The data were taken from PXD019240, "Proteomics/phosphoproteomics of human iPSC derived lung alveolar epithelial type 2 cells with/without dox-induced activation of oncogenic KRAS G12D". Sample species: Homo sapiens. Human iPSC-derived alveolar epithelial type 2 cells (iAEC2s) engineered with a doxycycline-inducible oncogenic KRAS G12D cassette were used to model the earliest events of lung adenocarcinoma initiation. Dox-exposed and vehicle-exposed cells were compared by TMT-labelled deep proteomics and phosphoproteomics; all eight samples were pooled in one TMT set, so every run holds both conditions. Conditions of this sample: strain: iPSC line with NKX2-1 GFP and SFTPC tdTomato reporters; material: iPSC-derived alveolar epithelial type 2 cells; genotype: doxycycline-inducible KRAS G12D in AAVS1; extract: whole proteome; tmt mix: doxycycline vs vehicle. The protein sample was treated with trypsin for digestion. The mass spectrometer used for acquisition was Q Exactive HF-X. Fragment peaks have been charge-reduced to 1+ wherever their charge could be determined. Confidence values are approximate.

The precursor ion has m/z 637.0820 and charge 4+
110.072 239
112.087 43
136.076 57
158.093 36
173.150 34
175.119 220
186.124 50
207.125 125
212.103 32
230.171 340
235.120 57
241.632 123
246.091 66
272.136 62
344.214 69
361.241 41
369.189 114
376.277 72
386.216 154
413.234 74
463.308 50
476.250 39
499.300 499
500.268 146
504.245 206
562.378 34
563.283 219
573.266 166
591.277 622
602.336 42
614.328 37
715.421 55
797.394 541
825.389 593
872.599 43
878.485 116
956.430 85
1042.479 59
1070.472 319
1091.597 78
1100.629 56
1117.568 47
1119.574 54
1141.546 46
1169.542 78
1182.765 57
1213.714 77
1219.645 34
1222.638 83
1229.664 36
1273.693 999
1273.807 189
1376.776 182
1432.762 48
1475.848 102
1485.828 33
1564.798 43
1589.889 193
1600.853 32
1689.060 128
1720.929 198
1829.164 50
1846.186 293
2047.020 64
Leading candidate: (+229.16)-NC(+57.02)SPHMNVYLK(+229.16)EDIPNR
Est. probability: 99%
PTMs: a TMT 6/10/11-plex tag on the N-terminus, carbamidomethylation on C2 and a TMT 6/10/11-plex tag on K11; Precursor mass error: +0.2 ppm; Matched intensity: 67%; Cleavages seen: 13 of 16; Protein match: Bis(5'-adenosyl)-triphosphatase ENPP4 (ENPP4, Q9Y6X5); Location: 286-302; Protein's organism: Homo sapiens; Order not shown by the fragments: P4-H5, K11-E12, P15-N16
What each peak is:
ion	m/z
imm(H)	110.07
imm(R-17)	112.09
imm(Y)	136.08
y1-17	158.09
y1	175.12
int(PH-28)	207.13
int(PN)	212.10
cleaved tag	230.17
int(PH)	235.12
int(MN)	246.09
y2-17	272.14
b1	344.21
y3-17	369.19
y3	386.22
a2	476.25
y4	499.30
b2	504.25
a3	563.28
b3-18	573.27
b3	591.28
int(K(+229.16)ED)	602.34
y5	614.33
int(LK(+229.16)ED)	715.42
a5	797.39
b5	825.39
b6	956.43
a7	1042.48
b7	1070.47
y7	1100.63
a8	1141.55
b8	1169.54
y8	1213.71
y9	1376.78
y10	1475.85
y11	1589.89
y12	1720.93
b13	2047.02